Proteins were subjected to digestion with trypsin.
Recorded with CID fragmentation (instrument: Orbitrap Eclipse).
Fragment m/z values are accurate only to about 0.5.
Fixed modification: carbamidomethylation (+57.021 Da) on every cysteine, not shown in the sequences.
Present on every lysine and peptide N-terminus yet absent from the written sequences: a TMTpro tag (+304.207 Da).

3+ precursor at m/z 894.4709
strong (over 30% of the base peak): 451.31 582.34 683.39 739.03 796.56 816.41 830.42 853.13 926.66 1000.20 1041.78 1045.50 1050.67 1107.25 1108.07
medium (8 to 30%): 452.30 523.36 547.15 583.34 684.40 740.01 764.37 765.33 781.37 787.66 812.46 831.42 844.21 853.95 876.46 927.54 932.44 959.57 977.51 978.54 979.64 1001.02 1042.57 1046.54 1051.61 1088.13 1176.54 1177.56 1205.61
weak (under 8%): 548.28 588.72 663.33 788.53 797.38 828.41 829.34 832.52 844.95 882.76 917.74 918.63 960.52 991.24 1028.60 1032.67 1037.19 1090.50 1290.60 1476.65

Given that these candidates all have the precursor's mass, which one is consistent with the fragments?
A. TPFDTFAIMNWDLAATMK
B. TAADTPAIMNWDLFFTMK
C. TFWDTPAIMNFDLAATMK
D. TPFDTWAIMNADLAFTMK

It is B, TAADTPAIMNWDLFFTMK.

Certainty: 99%
Peak assignments: 926.66 [b(14)^2+], 1107.25 [b(17)-H2O^2+], 853.13 [b(13)^2+], 451.31 [y(1)], 1041.78 [b(16)-H2O^2+], 1000.20 [b(15)^2+], 582.34 [y(2)], 830.42 [y(4)], 1050.67 [b(16)^2+], 739.03 [b(11)^2+], 683.39 [y(3)], 1045.50 [b(8)], 796.56 [b(12)^2+], 764.37 [b(5)], 977.51 [y(5)], 831.42 [y(4) isotope], 1046.54 [b(8) isotope], 1176.54 [b(9)], 583.34 [y(2) isotope], 684.40 [y(3) isotope], 978.54 [y(5) isotope], 523.36 [b(8)^2+], 812.46 [y(4)-H2O], 932.44 [b(7)], 1205.61 [y(7)], 959.57 [y(13)^2+ or y(5)-H2O], 452.30 [y(1) isotope], 1177.56 [b(9) isotope], 765.33 [b(5) isotope], 1290.60 [b(10)], 1090.50 [y(6)], 663.33 [b(4)], 1476.65 [b(11)], 588.72 [b(9)^2+]